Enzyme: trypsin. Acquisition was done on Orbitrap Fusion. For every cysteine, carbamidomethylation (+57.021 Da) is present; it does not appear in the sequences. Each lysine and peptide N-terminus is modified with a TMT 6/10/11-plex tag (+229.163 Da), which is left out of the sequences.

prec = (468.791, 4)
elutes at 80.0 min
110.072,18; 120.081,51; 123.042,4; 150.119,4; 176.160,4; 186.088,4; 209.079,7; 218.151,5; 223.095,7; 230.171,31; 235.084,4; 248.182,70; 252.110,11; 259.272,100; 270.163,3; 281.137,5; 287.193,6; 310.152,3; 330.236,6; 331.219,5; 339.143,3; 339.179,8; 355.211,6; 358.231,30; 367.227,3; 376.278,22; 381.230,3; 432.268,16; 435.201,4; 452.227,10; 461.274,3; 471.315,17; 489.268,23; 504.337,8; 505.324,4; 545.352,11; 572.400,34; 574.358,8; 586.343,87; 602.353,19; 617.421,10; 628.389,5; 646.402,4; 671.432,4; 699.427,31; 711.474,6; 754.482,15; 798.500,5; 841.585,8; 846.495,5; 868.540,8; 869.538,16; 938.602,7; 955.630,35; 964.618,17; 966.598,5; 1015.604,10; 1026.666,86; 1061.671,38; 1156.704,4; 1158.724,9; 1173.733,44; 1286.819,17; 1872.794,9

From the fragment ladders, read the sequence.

Since the precursor at m/z 468.791 has charge 4+, its neutral mass is 1871.135 Da.

y series from the C-terminal end, starting value H2O + H+ (19.018):
y1 376.278: +357.260 = K(+229.16)
y3 572.400: +196.122 = a gap that could be P + V
y5 841.585: +269.185 = a gap that could be L/I + R
y6 955.630: +114.045 = N
y7 1026.666: +71.036 = A
y8 1173.733: +147.067 = F
y9 1286.819: +113.086 = L/I
Remainder from the last y ion to MH+: 585.32 = residues not identified by this step

b-ion ladder, read starting at the N-terminus, from a single proton (1.007):
b1 358.231: +357.224 = Q with the terminal +229.16
b2 471.315: +113.084 = L/I
b3 586.343: +115.028 = D
b4 699.427: +113.084 = L/I
b5 846.495: +147.068 = F

Sequence with mass gaps: QLDLFAN<269.185><196.122>K. L stands for leucine or isoleucine, which have the same mass.

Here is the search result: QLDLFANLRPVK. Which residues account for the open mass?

LR weighs 269.185, for the gap of 269.185.
PV weighs 196.121, for the gap of 196.122.
Total: 1871.140 Da calculated, 1871.135 Da from the precursor.

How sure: 99%
Peaks accounted for:
* 376.278 = y1
* 572.400 = y3
* 841.585 = y5
* 955.630 = y6
* 1026.666 = y7
* 1173.733 = y8
* 1286.819 = y9
* 358.231 = b1
* 471.315 = b2
* 586.343 = b3
* 699.427 = b4
* 846.495 = b5
* 711.474 = y4-NH3
* 938.602 = y6-NH3
* 505.324 = y7-NH3++
* 1156.704 = y8-NH3
* 330.236 = a1
* 671.432 = a4
* 186.088 = AN internal
* 120.081 = immonium F
* 230.171 = tag ion